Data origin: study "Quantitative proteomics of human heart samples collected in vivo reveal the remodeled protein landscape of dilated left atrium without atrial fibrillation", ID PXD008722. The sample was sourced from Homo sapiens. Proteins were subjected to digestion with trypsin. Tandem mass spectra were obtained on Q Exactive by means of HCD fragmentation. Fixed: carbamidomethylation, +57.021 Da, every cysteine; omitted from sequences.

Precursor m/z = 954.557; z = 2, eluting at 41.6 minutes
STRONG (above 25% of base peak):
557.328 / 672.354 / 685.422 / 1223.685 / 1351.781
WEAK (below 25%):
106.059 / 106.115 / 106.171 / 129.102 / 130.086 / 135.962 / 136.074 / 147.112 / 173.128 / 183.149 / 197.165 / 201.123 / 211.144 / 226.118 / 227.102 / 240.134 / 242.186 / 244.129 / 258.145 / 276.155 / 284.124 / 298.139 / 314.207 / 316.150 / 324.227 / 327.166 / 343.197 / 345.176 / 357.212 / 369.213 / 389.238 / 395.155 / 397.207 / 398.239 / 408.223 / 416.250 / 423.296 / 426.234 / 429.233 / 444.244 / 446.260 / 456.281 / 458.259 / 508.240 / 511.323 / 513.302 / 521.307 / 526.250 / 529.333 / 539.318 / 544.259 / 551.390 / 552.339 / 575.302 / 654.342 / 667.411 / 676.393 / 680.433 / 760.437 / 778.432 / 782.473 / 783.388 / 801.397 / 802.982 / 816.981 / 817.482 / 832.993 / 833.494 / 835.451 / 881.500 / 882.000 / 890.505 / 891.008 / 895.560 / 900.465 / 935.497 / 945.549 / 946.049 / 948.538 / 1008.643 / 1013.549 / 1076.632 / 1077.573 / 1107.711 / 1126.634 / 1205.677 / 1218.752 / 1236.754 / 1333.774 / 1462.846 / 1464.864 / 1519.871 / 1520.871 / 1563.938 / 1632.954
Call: KDTVIKPLLVEPEGLEK (high, 99%)
Modified residues: none; Elemental formula: C87H150N20O27; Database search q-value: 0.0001; Observed mass: 1907.099 Da; Order taken from the database: none
Fragment matches: y_1-H2O at 129.102, y_1-NH3 at 130.086, y_1 at 147.112, TV-CO internal at 173.128, PL-CO internal at 183.149, TV internal at 201.123, PL internal at 211.144, b_2-H2O at 226.118, b_2-NH3 at 227.102, IK internal at 242.186, b_2 at 244.129, y_2-H2O at 258.145, y_2 at 276.155, PEG internal at 284.124, DTV-H2O internal at 298.139, TVI internal at 314.207, DTV internal at 316.150, PLL internal at 324.227, b_3-H2O at 327.166, b_3 at 345.176, y_3 at 389.238, PEGL internal at 397.207, a_4 at 416.250, PLLV internal at 423.296, b_4-H2O at 426.234, y_4-NH3 at 429.233, b_4 at 444.244, y_4 at 446.260, PEGLE internal at 526.250, a_5 at 529.333, b_5-H2O at 539.318, PLLVE internal at 552.339, b_5 at 557.328, y_5 at 575.302, y_6-H2O at 654.342, b_12 2+ at 667.411, y_6 at 672.354, y_12 2+ at 676.393, b_6 at 685.422, b_14 2+ at 760.437, b_7 at 782.473, y_7-H2O at 783.388, y_7 at 801.397, b_15 2+ at 816.981, b_15 2+ M+1 at 817.482, y_15 2+ at 832.993, y_15 2+ M+1 at 833.494, b_16 2+ at 881.500, y_16-NH3 2+ at 882.000, y_16 2+ at 890.505, y_16 2+ M+1 at 891.008, b_8 at 895.560, y_8 at 900.465, parent-H2O 2+ at 945.549, parent-NH3 2+ at 946.049, b_9 at 1008.643, y_9 at 1013.549, b_10 at 1107.711, y_10 at 1126.634, y_11-H2O at 1205.677, b_11-H2O at 1218.752, y_11 at 1223.685, b_11 at 1236.754, y_12-H2O at 1333.774, y_12 at 1351.781, b_13 at 1462.846, y_13 at 1464.864, b_14 at 1519.871, b_14 M+1 at 1520.871, y_14 at 1563.938, b_15 at 1632.954